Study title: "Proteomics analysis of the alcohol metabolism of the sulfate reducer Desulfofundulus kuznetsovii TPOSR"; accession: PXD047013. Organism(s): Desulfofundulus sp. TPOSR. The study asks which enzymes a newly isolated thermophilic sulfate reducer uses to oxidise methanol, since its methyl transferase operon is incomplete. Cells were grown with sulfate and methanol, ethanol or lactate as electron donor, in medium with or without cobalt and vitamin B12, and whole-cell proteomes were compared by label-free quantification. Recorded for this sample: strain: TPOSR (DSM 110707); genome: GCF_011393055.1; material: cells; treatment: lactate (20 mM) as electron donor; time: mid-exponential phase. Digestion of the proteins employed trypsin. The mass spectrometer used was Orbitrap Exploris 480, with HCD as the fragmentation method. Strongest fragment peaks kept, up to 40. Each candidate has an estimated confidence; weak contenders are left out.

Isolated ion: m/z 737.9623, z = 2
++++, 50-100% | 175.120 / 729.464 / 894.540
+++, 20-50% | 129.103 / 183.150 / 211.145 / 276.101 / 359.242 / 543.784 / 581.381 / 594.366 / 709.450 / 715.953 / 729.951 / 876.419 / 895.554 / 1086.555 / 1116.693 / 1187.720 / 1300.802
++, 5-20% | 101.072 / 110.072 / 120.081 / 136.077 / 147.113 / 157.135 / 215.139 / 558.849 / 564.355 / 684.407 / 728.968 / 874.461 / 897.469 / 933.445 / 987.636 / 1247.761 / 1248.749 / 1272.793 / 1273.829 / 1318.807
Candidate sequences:
#1 PITLRPLPVEAIR: secure, 99%
Modifications: none | Formula: C68H119N19O17 | Monoisotopic mass: 1473.9031 Da | Error: +4.7 ppm | Bonds covered: 7 of 12 | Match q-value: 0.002 | From protein: 2-oxoglutarate ferredoxin oxidoreductase subunit alpha (SAMN02745219_02100, A0A1M6HUB1) | Neutral mass: 1473.910 Da
Assignments:
- y1, 175.120
- y3, 359.242
- y6, 684.407
- y8, 894.540
- b2, 211.145
- b5, 581.381
- b9, 987.636
- b10, 1116.693
- b10(2+), 558.849
- b11, 1187.720
- b11(2+), 594.366
- b12, 1300.802
- y11-NH3, 1247.761
- b5-NH3, 564.355
- a2, 183.150
- precursor-H2O(2+), 728.968
- internal-IT, 215.139